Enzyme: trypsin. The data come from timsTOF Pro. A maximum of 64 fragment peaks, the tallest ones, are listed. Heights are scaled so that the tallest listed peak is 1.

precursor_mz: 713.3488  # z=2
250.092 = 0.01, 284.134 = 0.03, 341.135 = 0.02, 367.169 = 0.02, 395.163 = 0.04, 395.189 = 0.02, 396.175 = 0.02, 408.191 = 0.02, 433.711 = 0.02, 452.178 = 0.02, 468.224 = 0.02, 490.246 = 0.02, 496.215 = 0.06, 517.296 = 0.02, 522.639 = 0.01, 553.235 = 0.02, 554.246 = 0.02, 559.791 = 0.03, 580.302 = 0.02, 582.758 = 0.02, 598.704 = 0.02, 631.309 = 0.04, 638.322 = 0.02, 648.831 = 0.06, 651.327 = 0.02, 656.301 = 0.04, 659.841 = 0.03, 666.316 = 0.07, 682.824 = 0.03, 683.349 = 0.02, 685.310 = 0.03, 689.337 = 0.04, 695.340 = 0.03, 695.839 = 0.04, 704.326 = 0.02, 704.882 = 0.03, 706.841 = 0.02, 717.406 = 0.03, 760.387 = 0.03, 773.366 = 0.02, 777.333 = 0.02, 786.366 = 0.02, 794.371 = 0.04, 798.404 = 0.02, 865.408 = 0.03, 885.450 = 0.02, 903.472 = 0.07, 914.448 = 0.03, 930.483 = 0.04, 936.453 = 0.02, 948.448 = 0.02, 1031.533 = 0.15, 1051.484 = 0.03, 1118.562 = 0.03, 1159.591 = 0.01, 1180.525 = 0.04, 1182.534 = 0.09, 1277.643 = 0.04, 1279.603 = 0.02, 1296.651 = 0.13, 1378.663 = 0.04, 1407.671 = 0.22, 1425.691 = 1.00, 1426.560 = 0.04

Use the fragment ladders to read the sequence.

Precursor at m/z 713.3488 and 2+, hence neutral mass 1424.683 Da.

For the y series, read from the C-terminus and start from water plus a proton (19.018):
y ion 490.246: +471.228 = a stretch that the mass alone does not identify
y ion 760.387: +270.141 = a gap consistent with N + R
y ion 930.483: +170.096 = a gap consistent with A + V, or G + L/I
y ion 1031.533: +101.050 = T
y ion 1159.591: +128.058 = Q
y ion 1296.651: +137.060 = H
MH+ minus the last y ion: 129.04 = maybe E

In the b series, reading runs from the N-terminus and begins at a proton (1.007):
b ion 395.163: +394.156 = a stretch that the mass alone does not identify
b ion 496.215: +101.052 = T
b ion 553.235: +57.020 = G
b ion 666.316: +113.081 = L/I
b ion 794.371: +128.055 = Q
b ion 865.408: +71.037 = A
b ion 936.453: +71.045 = A
b ion 1051.484: +115.031 = D
b ion 1180.525: +129.041 = E
b ion 1279.603: +99.078 = V
Delta (MH+ - H2O - last b): 128.08 = K

Sequence with mass gaps: (129.04 Da)HQTGLQAADEVK. Read L as L or I.

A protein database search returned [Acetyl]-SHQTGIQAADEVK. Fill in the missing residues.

Gap 129.04 -> [Acetyl]-S (129.043)
The whole peptide comes to 1424.690 Da, against 1424.683 measured.

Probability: 0.99
Interpreted peaks:
367.169	a3
395.163	b3
490.246	y4
496.215	b4
553.235	b5
580.302	y11^2+
638.322	a6
648.831	y12^2+
666.316	b6
760.387	y7
794.371	b7
865.408	b8
930.483	y9
936.453	b9
1031.533	y10
1051.484	b10
1159.591	y11
1180.525	b11
1279.603	b12
1296.651	y12
1425.691	precursor